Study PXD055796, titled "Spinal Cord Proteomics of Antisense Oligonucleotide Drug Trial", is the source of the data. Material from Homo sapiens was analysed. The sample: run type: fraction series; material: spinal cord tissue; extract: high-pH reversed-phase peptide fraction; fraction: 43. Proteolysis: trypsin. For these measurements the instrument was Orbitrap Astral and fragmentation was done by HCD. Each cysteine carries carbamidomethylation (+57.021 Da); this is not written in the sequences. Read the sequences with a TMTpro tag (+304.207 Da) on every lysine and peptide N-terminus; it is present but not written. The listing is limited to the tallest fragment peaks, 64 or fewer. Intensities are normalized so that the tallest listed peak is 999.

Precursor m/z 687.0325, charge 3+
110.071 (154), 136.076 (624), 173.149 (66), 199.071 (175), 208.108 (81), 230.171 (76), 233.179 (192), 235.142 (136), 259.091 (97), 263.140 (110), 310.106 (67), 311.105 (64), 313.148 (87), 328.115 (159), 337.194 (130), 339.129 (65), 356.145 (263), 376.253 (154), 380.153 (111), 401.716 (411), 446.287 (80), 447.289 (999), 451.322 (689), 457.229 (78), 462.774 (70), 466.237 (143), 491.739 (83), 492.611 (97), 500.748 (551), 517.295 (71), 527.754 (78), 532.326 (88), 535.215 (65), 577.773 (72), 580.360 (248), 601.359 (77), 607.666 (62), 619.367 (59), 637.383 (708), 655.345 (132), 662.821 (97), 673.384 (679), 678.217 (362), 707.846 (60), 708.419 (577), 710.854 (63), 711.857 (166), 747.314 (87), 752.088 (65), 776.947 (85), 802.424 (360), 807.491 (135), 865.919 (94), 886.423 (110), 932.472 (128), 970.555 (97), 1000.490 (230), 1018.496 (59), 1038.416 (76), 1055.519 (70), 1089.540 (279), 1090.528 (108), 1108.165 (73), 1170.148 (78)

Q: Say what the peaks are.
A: 136.076 [imm(Y)], 235.142 [internal-YV-CO], 259.091 [internal-EE], 263.140 [internal-YV], 356.145 [internal-PEE], 376.253 [b1], 447.289 [b2], 451.322 [y1], 580.360 [y2], 619.367 [y3-H2O], 637.383 [y3], 673.384 [b4], 708.419 [y4], 802.424 [b5], 807.491 [y5], 970.555 [y6], 1000.490 [b7-H2O], 1018.496 [b7], 1089.540 [b8]

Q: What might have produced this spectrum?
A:
  AAPEEESAYVAGEK, probability 99%